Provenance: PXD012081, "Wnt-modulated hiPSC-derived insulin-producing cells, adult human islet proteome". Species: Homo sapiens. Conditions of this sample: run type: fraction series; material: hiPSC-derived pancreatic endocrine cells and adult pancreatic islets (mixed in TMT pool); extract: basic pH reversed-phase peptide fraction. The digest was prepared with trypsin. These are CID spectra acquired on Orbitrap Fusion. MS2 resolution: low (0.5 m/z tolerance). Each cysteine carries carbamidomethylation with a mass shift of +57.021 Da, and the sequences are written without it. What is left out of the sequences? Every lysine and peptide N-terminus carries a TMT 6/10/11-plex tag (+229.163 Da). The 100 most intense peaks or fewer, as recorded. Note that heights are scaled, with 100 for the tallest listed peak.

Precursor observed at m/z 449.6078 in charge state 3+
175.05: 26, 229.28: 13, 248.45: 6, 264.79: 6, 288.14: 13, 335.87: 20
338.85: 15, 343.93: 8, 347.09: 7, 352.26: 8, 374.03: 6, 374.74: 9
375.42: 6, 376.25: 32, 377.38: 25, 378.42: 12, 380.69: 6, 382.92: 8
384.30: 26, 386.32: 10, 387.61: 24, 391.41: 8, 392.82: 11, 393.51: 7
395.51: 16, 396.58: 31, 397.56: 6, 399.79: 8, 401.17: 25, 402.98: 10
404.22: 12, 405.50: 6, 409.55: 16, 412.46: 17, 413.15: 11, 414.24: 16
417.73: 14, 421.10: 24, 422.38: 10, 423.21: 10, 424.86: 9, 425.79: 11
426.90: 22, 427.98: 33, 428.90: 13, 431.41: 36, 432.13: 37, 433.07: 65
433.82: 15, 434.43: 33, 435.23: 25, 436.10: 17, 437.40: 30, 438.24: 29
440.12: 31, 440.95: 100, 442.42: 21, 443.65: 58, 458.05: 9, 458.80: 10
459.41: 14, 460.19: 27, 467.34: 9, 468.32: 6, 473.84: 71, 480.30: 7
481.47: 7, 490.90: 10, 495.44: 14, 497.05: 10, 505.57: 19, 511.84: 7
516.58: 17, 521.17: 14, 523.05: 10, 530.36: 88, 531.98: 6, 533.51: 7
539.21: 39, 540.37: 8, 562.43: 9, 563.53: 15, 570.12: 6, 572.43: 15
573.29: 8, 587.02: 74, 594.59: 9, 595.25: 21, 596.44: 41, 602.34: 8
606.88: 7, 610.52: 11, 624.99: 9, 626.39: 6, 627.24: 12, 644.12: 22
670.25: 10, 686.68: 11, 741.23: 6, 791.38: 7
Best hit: RAVFNEILR, 99%
Calculated monoisotopic mass: 1345.8033 Da
Precursor error: -1.3 ppm
Matched intensity: 24%
Bonds covered: 8 of 8
Species: Homo sapiens
Residues the ladder does not order: none
Assigned peaks: 175.05: y1, 288.14: y2, 401.17: y3, 791.38: y6, 396.58: y6^2+, 386.32: b1, 229.28: b2^2+, 352.26: b4^2+, 409.55: b5^2+, 473.84: b6^2+, 587.02: b8^2+, 530.36: y4 or b7^2+, 443.65: prec-H2O^3+